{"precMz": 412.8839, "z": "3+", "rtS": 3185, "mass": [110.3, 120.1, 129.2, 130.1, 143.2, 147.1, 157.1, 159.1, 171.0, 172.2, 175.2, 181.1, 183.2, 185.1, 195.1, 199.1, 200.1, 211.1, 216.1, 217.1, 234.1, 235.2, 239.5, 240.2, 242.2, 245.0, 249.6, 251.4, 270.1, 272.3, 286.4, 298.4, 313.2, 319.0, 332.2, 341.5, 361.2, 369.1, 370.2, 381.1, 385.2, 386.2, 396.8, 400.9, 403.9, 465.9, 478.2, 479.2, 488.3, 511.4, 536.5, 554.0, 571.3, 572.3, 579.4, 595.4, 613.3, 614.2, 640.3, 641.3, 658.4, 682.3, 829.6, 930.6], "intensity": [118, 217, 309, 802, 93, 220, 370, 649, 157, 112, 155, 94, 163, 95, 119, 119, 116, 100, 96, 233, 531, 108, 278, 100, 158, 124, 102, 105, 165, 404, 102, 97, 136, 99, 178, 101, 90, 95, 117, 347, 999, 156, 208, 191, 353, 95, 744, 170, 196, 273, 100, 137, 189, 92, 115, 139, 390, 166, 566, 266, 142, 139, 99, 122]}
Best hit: RIDWSTPFSK (0.99)
Mods: none
Molecular formula: C57H85N15O16
Theoretical neutral mass: 1235.6299 Da
Error: -0.0 ppm
Backbone bonds with an ion: 8 of 9
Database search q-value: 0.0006
Source protein: Acetyl-coenzyme A synthetase (acsA, A9W5V0)
Protein's organism: Methylorubrum extorquens
Residues whose order the peaks leave open: R1-I2
Peaks accounted for: 120.1 (imm. F); 129.2 (a1 or y1-18); 147.1 (y1); 159.1 (imm. W); 216.1 (y2-18); 217.1 (y2-17); 234.1 (y2); 242.2 (a2); 270.1 (b2); 286.4 (b4^2); 381.1 (y3); 385.2 (b3); 386.2 (b3 iso1); 478.2 (y4); 479.2 (y4 iso1); 571.3 (b4); 572.3 (b4 iso1); 579.4 (y5); 640.3 (b5-18); 641.3 (b5-18 iso1); 658.4 (b5)

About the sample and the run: Organism: Methylorubrum extorquens PA1. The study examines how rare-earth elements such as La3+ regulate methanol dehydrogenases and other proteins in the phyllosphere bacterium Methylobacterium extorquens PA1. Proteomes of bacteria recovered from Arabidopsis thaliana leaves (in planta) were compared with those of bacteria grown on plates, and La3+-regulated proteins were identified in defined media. Digestion was done with trypsin. Run on Orbitrap Fusion, fragmented with HCD. Fragment m/z values are accurate only to about 0.5.